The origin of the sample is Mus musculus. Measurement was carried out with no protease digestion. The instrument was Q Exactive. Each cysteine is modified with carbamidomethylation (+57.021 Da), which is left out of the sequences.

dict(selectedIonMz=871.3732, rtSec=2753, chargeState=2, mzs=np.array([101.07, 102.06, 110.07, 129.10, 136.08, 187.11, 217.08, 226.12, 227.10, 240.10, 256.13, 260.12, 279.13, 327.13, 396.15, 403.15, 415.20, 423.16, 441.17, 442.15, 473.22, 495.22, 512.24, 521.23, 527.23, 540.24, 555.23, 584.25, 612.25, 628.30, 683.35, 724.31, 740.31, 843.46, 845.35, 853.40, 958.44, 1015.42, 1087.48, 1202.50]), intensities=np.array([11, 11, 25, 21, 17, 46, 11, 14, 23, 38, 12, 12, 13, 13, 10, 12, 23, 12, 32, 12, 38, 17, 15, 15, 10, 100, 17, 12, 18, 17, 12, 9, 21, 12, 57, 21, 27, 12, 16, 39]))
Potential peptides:
#1 (pyro)-QQSNVDELGCSHLGQS, probability 0.99
Modified residues: cyclisation to pyroglutamate on the N-terminus
Intensity explained: 50%
Cleavages seen: 8 of 15
Observed mass: 1740.732 Da
Order taken from the database: Q1-Q2, G9-C10, S11-S16
Peaks accounted for: 628.30 (y6), 845.35 (y8), 958.44 (y9), 1087.48 (y10), 1202.50 (y11), 240.10 (b2), 327.13 (b3), 441.17 (b4), 540.24 (b5), 217.08 (y2-NH3), 423.16 (b4-H2O), 512.24 (a5), 442.15 (GCSH internal), 102.06 (E immonium), 110.07 (H immonium)